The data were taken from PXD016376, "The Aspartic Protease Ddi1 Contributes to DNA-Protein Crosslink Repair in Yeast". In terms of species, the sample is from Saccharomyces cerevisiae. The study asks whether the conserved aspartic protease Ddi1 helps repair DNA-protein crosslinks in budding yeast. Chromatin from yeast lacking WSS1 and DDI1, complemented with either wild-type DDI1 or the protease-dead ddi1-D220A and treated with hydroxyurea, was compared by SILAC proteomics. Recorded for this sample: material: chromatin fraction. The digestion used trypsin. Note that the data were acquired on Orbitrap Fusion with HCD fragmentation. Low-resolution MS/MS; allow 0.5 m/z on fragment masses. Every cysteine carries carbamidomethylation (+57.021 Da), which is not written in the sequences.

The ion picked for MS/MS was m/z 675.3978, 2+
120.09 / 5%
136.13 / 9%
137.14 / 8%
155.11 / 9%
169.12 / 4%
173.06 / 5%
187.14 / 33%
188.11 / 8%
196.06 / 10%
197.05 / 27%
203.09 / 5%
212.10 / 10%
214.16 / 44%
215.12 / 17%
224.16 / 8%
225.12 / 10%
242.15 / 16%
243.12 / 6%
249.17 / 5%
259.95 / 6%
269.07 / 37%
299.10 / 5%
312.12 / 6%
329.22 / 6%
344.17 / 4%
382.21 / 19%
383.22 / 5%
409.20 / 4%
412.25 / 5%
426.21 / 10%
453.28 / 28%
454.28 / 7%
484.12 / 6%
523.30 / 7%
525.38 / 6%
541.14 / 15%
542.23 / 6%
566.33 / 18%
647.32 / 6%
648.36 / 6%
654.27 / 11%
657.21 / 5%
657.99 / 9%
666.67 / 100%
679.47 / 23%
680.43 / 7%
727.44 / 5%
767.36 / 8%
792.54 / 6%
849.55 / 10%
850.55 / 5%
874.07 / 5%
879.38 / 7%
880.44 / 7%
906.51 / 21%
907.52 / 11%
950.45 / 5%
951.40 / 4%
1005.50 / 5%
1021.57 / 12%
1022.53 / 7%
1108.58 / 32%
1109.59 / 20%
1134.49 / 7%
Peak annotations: 666.67 [prec-H2O++], 214.16 [a(2)], 269.07 [y(3)], 1108.58 [y(12)], 453.28 [y(5)], 679.47 [y(7)], 906.51 [y(10)], 1109.59 [y(12) isotope], 382.21 [y(4)], 566.33 [y(6)], 242.15 [b(2)], 541.14 [b(6)-NH3], 1021.57 [y(11)], 654.27 [b(7)-NH3], 907.52 [y(10) isotope], 212.10 [y(2)], 849.55 [y(9)], 426.21 [b(4)-H2O], 225.12 [b(2)-NH3], 155.11 [y(1)], 224.16 [b(2)-H2O], 767.36 [b(8)-NH3], 1022.53 [y(11) isotope], 454.28 [y(5) isotope], 880.44 [b(9)-NH3], 680.43 [y(7) isotope], 879.38 [b(9)-H2O], 792.54 [y(8)], 542.23 [b(6)-NH3 isotope], 329.22 [b(3)], 312.12 [b(3)-NH3], 484.12 [b(5)-NH3], 850.55 [y(9) isotope], 950.45 [b(10)-H2O], 383.22 [y(4) isotope]
Top hit: QLSDGGLLIAIGGK(+8.01), near certain
Calculated mass: 1348.7806 Da | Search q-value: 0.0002 | Stretches of unproven order: Q1-L2